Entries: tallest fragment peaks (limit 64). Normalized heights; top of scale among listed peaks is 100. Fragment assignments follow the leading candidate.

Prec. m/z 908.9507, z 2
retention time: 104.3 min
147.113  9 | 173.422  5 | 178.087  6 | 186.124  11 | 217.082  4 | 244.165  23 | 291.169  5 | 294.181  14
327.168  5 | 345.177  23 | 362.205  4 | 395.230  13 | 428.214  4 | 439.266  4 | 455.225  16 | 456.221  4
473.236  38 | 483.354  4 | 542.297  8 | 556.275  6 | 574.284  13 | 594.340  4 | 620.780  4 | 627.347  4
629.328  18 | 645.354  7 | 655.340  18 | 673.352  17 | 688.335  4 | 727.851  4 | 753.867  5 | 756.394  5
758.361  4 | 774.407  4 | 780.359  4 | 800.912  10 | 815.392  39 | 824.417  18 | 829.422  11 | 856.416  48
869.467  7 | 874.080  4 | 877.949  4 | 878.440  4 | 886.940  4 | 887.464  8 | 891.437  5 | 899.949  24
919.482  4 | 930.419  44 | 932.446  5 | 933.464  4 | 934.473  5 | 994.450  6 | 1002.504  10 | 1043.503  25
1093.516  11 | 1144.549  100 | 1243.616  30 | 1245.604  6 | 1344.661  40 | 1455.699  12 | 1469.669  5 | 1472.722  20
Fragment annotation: -
Hits: unassigned
Neutral mass: 1815.887 Da

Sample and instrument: Protease used: trypsin. Instrument of acquisition: Orbitrap Fusion.